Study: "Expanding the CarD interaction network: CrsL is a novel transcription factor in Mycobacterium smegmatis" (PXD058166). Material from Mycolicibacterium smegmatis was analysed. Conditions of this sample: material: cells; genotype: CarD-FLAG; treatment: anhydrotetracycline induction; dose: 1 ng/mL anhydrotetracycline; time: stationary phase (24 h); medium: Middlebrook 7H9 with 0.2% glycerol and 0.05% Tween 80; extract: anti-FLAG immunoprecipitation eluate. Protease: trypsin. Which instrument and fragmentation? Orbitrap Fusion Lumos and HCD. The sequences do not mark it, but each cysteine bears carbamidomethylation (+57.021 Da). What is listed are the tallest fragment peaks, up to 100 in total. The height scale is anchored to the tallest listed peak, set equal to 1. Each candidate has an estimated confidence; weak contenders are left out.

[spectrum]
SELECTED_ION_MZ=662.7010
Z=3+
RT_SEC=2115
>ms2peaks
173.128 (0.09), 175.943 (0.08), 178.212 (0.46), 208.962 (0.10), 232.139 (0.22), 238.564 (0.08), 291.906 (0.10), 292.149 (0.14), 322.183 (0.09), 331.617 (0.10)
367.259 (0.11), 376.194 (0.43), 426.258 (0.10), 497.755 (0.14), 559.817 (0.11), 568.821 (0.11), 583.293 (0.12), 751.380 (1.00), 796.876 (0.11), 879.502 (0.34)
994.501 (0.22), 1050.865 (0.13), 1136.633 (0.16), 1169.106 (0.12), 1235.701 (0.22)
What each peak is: {"232.139": "y2 +GR", "583.293": "y5 +HVD", "292.149": "y5++", "751.380": "y7 +PA", "376.194": "y7++", "994.501": "y10 +SGV", "497.755": "y10++", "879.502": "b8", "1136.633": "b11 +ISG", "568.821": "b11++", "1235.701": "b12 +V", "559.817": "b11-H2O++"}
Rank 1: LGRVPDQLISGVPAHVDGR
Match confidence: 0.90
Modifications: none | Chemical formula: C86H144N28O26 | Precursor error: +0.3 ppm | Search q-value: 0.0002 | From protein: KsdD-like steroid dehydrogenase MSMEG_5835 (MSMEG_5835, A0R4H4) | Residues: 237-255 | Taxon: Mycolicibacterium smegmatis | Precursor neutral mass: 1985.081 Da